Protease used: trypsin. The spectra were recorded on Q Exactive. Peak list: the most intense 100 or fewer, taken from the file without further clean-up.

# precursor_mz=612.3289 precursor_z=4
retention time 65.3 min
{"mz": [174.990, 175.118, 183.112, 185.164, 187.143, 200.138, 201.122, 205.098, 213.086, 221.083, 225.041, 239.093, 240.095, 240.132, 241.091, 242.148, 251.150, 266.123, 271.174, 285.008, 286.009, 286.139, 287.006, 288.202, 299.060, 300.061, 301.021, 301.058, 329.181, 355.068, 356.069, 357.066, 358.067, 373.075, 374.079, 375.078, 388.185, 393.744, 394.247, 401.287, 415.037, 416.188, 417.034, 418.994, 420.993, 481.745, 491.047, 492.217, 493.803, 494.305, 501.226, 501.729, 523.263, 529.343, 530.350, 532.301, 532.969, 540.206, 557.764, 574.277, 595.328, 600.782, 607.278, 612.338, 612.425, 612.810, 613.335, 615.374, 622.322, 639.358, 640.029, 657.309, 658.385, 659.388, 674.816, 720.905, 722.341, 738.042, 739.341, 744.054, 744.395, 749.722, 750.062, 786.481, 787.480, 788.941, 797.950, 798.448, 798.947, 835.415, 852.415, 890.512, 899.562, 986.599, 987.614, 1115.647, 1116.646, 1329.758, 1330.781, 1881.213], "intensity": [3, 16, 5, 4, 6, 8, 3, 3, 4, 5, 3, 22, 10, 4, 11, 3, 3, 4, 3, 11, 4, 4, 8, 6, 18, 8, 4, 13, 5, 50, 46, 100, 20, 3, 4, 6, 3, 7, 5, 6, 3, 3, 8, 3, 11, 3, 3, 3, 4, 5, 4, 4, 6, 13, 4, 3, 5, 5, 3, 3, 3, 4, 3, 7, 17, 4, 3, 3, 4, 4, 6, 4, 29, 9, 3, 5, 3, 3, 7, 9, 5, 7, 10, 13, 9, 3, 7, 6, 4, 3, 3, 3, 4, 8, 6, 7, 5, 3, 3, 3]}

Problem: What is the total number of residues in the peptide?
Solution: It contains 21 residues.

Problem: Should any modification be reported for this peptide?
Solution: No, none to report.

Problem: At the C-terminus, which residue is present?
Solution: Arginine, R.

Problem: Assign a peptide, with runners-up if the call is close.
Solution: AKESDHALHQTLESLKEQILR [99%]

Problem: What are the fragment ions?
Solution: 175.118: y1 | 183.112: b2-NH3 | 200.138: b2 | 266.123: b5(2+) | 271.174: y2-NH3 | 288.202: y2 | 329.181: b3 | 393.744: y6(2+) | 394.247: y6(2+)+i | 401.287: y3 | 493.803: y8(2+) | 529.343: y4 | 530.350: y4+i | 532.301: y13(3+) | 600.782: b11-H2O(2+) | 639.358: y16(3+) | 658.385: y5 | 659.388: y5+i | 720.905: y12-NH3(2+) | 722.341: b13-NH3(2+) | 739.341: b7 | 749.722: y19(3+) | 750.062: y19(3+)+i | 786.481: y6 | 787.480: y6+i | 788.941: y13-H2O(2+) | 797.950: y13(2+) | 798.448: y13(2+)+i | 798.947: y13(2+)+2i | 852.415: b8 | 899.562: y7 | 986.599: y8 | 1115.647: y9 | 1116.646: y9+i | 1329.758: y11

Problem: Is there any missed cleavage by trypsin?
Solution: No cut occurred after K2 and K16, so the count is 2.

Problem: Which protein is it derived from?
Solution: Chromosomal replication initiator protein DnaA (dnaA, A0A0K2G696), residues 426 to 446.

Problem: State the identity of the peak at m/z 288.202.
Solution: The ion at m/z 288.202 is y2, corresponding to the last 2 residues (LR), charge 1+.

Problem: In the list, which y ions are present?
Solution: y1, y2, y3, y4, y5, y6, y7, y8, y9, y11, y13, y16 and y19.